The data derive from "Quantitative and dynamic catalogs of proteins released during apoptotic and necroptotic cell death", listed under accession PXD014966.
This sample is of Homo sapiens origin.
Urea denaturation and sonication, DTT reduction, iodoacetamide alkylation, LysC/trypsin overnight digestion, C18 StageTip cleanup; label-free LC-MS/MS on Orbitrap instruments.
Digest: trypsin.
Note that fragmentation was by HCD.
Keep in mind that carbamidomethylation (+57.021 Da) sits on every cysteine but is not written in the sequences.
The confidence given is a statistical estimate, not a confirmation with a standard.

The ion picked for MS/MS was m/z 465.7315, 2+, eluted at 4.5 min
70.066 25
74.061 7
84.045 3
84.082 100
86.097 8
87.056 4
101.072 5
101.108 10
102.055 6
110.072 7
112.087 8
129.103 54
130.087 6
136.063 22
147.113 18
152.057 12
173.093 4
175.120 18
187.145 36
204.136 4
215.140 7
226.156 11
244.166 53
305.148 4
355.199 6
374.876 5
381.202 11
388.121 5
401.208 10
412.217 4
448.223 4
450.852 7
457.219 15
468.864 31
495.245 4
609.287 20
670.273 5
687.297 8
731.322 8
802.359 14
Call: KADNEEPK (very strong)
Mods: none; Formula: C38H63N11O16; Precursor error: +3.2 ppm; Matched intensity: 59%; Bond coverage: 4 of 7; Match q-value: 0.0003; Precursor neutral mass: 929.448 Da; Residues whose order the peaks leave open: D3-E6
What each peak is:
84.082	immonium K-NH3
129.103	y1-H2O
244.166	y2
70.066	immonium P
147.113	y1
457.219	precursor-NH3^2
802.359	y7
226.156	y2-H2O
101.108	a1
731.322	y6
687.297	b6
130.087	y1-NH3
102.055	immonium E
355.199	y3-H2O
670.273	b6-NH3
87.056	immonium N
84.045	immonium E-H2O